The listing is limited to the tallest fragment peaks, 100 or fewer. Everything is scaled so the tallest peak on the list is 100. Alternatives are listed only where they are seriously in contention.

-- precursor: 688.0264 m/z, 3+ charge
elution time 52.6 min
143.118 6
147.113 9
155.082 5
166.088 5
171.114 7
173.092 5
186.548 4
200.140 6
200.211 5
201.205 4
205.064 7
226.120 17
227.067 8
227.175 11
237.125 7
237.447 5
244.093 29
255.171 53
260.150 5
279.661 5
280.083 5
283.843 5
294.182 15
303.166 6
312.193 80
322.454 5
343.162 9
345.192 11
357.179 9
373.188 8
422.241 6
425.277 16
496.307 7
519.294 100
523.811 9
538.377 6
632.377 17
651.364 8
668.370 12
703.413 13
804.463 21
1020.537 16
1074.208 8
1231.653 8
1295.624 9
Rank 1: [Formyl]-IIGLDQVAGM[Oxidation]SETALPGAFK
ID confidence: 90%
PTMs: formylation on the N-terminus and oxidation on M10
Formula: C91H148N22O30S
Calculated monoisotopic mass: 2061.0452 Da
Precursor mass error: +5.9 ppm
Intensity explained: 77%
Backbone bonds with an ion: 12 of 19
Source protein: Myosin-9 (MYH9, P35579)
Residues: 618-637
Taxon: Homo sapiens
Neutral mass: 2061.057 Da
Stretches of unproven order: I1-I2, D5-V7, A8-M10, S11-E12, G17-A18
Fragment ions: y1 = 147.113 | y2 = 294.182 | y4 = 422.241 | y5 = 519.294 | y5^2 = 260.150 | y6 = 632.377 | y7 = 703.413 | y8 = 804.463 | y10 = 1020.537 | y13 = 1295.624 | b2 = 255.171 | b3 = 312.193 | b4 = 425.277 | a2 = 227.175 | int IG-CO = 143.118 | int PG = 155.082 | int IG = 171.114 | int TA = 173.092 | int GM[Oxidation] = 205.064 | int PGA = 226.120 | int DQ = 244.093 | int DQV = 343.162 | int LDQ = 357.179 | int PGAF = 373.188

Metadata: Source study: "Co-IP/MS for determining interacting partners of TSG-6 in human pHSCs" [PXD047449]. The sample was prepared from Homo sapiens. Sample details: material: primary hepatic stellate cells; treatment: vehicle (PBS); time: 2 h; extract: anti-His tag co-immunoprecipitation. The sample was digested using trypsin. MS instrument: Orbitrap Fusion | fragmentation: HCD.